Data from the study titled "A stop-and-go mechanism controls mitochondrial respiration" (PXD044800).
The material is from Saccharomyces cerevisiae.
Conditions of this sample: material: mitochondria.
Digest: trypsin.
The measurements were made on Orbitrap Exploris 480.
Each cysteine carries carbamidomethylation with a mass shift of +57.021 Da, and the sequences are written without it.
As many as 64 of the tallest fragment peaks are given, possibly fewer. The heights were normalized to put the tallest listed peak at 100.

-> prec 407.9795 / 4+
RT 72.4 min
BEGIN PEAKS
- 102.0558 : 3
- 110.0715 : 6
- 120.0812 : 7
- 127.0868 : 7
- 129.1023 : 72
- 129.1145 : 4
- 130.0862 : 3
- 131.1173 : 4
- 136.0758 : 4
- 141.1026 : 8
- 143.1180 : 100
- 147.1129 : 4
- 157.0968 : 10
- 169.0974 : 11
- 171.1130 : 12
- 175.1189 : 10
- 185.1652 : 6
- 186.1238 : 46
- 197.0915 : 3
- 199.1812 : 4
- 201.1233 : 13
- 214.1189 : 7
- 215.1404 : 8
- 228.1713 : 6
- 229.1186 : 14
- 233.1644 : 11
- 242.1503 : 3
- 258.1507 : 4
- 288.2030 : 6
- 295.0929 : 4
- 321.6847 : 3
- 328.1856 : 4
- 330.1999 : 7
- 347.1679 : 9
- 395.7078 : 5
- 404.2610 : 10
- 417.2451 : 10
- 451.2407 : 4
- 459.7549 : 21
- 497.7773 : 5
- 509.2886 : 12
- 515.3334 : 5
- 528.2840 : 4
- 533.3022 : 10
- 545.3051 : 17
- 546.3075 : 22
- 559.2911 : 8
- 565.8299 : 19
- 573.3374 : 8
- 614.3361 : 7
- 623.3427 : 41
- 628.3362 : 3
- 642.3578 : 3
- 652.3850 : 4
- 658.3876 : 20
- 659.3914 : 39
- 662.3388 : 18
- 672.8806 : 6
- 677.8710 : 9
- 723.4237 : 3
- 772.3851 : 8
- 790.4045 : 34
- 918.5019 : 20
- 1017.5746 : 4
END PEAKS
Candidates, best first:
* GLNVDLVKQEETRK	99%
Molecular formula: C69H121N21O24
Calculated monoisotopic mass: 1627.8893 Da
Residues whose order the peaks leave open: G1-L2, T12-R13
Fragment annotation:
BEGIN PEAKS
- 102.0558 : 3 <imm(E)>
- 110.0715 : 6 <?>
- 120.0812 : 7 <?>
- 127.0868 : 7 <?>
- 129.1023 : 72 <y1-H2O>
- 129.1145 : 4 <imm(R)>
- 130.0862 : 3 <y1-NH3>
- 131.1173 : 4 <?>
- 136.0758 : 4 <?>
- 141.1026 : 8 <?>
- 143.1180 : 100 <a2>
- 147.1129 : 4 <y1>
- 157.0968 : 10 <?>
- 169.0974 : 11 <?>
- 171.1130 : 12 <b2>
- 175.1189 : 10 <?>
- 185.1652 : 6 <?>
- 186.1238 : 46 <int(NV-CO)>
- 197.0915 : 3 <?>
- 199.1812 : 4 <?>
- 201.1233 : 13 <int(DL-CO)>
- 214.1189 : 7 <int(NV)>
- 215.1404 : 8 <?>
- 228.1713 : 6 <int(VK)>
- 229.1186 : 14 <int(DL)>
- 233.1644 : 11 <?>
- 242.1503 : 3 <?>
- 258.1507 : 4 <y4-H2O++>
- 288.2030 : 6 <?>
- 295.0929 : 4 <?>
- 321.6847 : 3 <?>
- 328.1856 : 4 <int(VDL)>
- 330.1999 : 7 <?>
- 347.1679 : 9 <?>
- 395.7078 : 5 <y6++>
- 404.2610 : 10 <y3>
- 417.2451 : 10 <?>
- 451.2407 : 4 <y7-NH3++>
- 459.7549 : 21 <y7++>
- 497.7773 : 5 <?>
- 509.2886 : 12 <y8++>
- 515.3334 : 5 <?>
- 528.2840 : 4 <?>
- 533.3022 : 10 <y4>
- 545.3051 : 17 <?>
- 546.3075 : 22 <?>
- 559.2911 : 8 <?>
- 565.8299 : 19 <y9++>
- 573.3374 : 8 <?>
- 614.3361 : 7 <y10-H2O++>
- 623.3427 : 41 <y10++>
- 628.3362 : 3 <?>
- 642.3578 : 3 <?>
- 652.3850 : 4 <?>
- 658.3876 : 20 <?>
- 659.3914 : 39 <?>
- 662.3388 : 18 <y5>
- 672.8806 : 6 <y11++>
- 677.8710 : 9 <?>
- 723.4237 : 3 <?>
- 772.3851 : 8 <y6-H2O>
- 790.4045 : 34 <y6>
- 918.5019 : 20 <y7>
- 1017.5746 : 4 <y8>
END PEAKS